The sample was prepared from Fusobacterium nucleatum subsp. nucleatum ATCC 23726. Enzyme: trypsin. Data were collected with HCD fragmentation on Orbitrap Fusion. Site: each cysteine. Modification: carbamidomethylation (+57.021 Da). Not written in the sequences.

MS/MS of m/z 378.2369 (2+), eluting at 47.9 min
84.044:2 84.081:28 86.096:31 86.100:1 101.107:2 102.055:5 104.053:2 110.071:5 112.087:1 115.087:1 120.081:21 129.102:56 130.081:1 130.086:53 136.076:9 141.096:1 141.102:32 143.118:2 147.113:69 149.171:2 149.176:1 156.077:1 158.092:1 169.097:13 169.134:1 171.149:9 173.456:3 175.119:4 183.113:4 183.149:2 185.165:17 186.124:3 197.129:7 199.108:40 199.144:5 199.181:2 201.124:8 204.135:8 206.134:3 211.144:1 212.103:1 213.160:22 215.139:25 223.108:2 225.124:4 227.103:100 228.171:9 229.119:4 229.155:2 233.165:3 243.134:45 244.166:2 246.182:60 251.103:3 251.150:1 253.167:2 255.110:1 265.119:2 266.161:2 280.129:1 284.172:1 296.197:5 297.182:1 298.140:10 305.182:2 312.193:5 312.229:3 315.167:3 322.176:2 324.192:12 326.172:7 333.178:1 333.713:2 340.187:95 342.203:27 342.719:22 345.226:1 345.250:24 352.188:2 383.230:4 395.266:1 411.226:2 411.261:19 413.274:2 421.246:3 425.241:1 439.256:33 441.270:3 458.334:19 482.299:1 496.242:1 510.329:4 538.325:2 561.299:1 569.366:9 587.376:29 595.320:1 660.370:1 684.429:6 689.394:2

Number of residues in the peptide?
Length: 7 residues.

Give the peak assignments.
* 147.113 = y1 +K
* 246.182 = y2 +V
* 345.250 = y3 +V
* 458.334 = y4 +I
* 587.376 = y5 +E
* 684.429 = y6 +P
* 342.719 = y6++
* 169.097 = b2 +AP
* 298.140 = b3 +E
* 411.226 = b4 +I
* 129.102 = y1-H2O
* 130.086 = y1-NH3
* 228.171 = y2-H2O
* 229.155 = y2-NH3
* 569.366 = y5-H2O
* 333.713 = y6-H2O++
* 280.129 = b3-H2O
* 141.102 = a2
* 383.230 = a4
* 312.229 = int IVV
* 322.176 = int PEI-H2O
* 324.192 = int EIV-H2O
* 340.187 = int PEI
* 342.203 = int EIV
* 439.256 = int PEIV
* 441.270 = int EIVV
* 538.325 = int PEIVV
* 84.044 = imm(E-H2O)
* 84.081 = imm(K-NH3)
* 86.096 = imm(L/I)
* 101.107 = imm(K)
* 102.055 = imm(E)

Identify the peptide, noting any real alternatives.
APEIVVK (confident, 99%)

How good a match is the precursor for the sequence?
From the calculated m/z, 378.2367, an error of +0.5 ppm follows.